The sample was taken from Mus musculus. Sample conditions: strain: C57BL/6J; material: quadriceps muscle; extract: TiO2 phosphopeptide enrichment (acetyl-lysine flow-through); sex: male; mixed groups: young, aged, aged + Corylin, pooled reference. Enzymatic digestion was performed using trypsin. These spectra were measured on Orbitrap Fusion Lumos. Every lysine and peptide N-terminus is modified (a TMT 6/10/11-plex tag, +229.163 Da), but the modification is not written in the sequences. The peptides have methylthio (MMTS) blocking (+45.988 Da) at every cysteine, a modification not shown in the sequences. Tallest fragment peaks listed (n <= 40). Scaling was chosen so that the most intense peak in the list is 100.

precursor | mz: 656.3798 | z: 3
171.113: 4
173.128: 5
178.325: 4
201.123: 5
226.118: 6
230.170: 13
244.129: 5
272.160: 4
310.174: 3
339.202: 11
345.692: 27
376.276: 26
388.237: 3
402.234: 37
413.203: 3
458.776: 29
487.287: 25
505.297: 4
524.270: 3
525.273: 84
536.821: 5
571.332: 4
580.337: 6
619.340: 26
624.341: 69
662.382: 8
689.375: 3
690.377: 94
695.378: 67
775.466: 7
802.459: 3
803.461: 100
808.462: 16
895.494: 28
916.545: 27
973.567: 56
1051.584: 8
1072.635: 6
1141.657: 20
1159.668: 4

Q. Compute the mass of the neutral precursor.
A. Result 1966.118 Da; calc: (m/z − 1.00728) × 3.

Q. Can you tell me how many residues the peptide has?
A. 15 amino acid residues.

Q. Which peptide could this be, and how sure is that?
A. FGANAILGVSLAVCK
Confidence: very high
Lower-ranked matches: nothing close

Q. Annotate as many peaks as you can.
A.
y1: 376.276
y2: 525.273
y3: 624.341
y4: 695.378
y5: 808.462
y6: 895.494
y8: 1051.584
b3: 505.297
b4: 619.340
b5: 690.377
b6: 803.461
b7: 916.545
b8: 973.567
b9: 1072.635
b10: 1159.668
b3-H2O: 487.287
b10-H2O: 1141.657
a5: 662.382
a6: 775.466
internal-LG: 171.113
internal-SL-CO: 173.128
internal-SL: 201.123
internal-GVS-H2O: 226.118
internal-GVS: 244.129
internal-SLA: 272.160
whole tag: 230.170

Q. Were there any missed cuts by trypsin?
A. It has none.

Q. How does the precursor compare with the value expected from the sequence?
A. The m/z should be 656.3789 in theory, so the error is +1.3 ppm.

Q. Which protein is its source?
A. Gamma-enolase (Eno2, P17183), residues 106 to 120 (other genes whose proteins hold it: 3).